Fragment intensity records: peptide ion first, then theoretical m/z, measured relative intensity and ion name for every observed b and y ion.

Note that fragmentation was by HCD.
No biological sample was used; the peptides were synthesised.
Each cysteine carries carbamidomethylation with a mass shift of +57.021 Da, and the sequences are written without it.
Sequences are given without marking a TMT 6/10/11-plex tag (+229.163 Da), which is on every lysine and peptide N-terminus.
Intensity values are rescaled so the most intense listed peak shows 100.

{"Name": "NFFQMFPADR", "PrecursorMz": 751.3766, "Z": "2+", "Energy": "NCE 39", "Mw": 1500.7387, "mass_to_charge": [175.119,290.146,344.213,458.236,491.282,605.304,638.350,736.345,766.409,864.403,897.449,1011.472,1044.517,1158.540], "I": [100,4,47,32,36,12,30,9,62,10,45,14,20,13], "ion": ["y_1","y_2","b_1","y_4","b_2","y_5","b_3","y_6","b_4","y_7","b_5","y_8","b_6","y_9"]}

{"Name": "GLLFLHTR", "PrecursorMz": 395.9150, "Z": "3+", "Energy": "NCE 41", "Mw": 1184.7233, "mass_to_charge": [175.119,207.116,263.658,276.167,287.192,400.276,413.226,513.360,526.310,660.428,673.378,786.462], "I": [32,11,2,23,57,100,32,49,14,6,5,1], "ion": ["y_1","y_3(2+)","y_4(2+)","y_2","b_1","b_2","y_3","b_3","y_4","b_4","y_5","y_6"]}

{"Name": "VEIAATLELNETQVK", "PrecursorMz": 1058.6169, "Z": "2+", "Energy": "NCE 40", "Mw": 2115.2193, "mass_to_charge": [329.239,376.276,458.281,475.344,571.365,603.403,642.402,704.450,713.440,814.487,833.493,927.571,947.536,1056.614,1060.620,1169.698,1189.663,1283.741,1302.747,1403.794,1412.783,1474.831,1545.869], "I": [36,45,100,23,43,13,48,17,36,30,7,9,10,26,8,6,5,3,3,3,2,2,2], "ion": ["b_1","y_1","b_2","y_2","b_3","y_3","b_4","y_4","b_5","b_6","y_5","b_7","y_6","b_8","y_7","b_9","y_8","b_10","y_9","y_10","b_11","y_11","y_12"]}

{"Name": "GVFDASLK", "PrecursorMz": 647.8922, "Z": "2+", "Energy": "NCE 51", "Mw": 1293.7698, "mass_to_charge": [287.192,376.276,386.260,489.360,533.328,648.355,719.393,762.456,806.425], "I": [100,22,37,7,12,58,6,1,3], "ion": ["b_1","y_1","b_2","y_2","b_3","b_4","b_5","y_5","b_6"]}